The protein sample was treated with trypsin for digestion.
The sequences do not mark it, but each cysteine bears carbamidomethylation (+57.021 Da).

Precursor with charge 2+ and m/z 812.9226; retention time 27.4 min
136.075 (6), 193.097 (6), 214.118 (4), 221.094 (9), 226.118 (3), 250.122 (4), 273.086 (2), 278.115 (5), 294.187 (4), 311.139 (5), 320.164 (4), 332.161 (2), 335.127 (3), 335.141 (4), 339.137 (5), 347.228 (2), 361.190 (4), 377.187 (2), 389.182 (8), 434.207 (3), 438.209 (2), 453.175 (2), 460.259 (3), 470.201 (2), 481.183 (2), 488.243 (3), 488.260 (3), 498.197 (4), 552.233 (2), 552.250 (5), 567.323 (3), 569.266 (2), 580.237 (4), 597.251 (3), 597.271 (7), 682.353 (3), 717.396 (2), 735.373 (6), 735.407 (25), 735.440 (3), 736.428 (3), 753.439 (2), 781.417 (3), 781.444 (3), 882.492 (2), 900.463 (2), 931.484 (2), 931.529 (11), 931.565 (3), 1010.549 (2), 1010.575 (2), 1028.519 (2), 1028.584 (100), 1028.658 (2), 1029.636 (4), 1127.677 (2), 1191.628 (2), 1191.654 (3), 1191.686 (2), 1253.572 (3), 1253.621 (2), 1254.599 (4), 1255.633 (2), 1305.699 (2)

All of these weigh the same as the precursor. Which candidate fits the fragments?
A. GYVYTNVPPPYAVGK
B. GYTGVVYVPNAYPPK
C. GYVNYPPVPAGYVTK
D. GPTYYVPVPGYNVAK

Result: C, GYVNYPPVPAGYVTK.

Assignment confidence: confident
Assignments:
| m/z | ion |
|---|---|
| 136.08 | Y immonium |
| 193.10 | a2 |
| 214.12 | VN internal |
| 221.09 | b2 |
| 226.12 | PAG internal |
| 250.12 | NY-CO internal |
| 278.12 | NY internal |
| 320.16 | b3 |
| 347.23 | y3 |
| 377.19 | YVN internal |
| 389.18 | PAGY internal |
| 434.21 | b4 |
| 567.32 | y5 |
| 580.24 | b5-NH3 |
| 597.27 | b5 |
| 717.40 | y7-H2O |
| 735.41 | y7 |
| 931.53 | y9 |
| 1010.58 | y10-H2O |
| 1028.58 | y10 |
| 1191.65 | y11 |
| 1305.70 | y12 |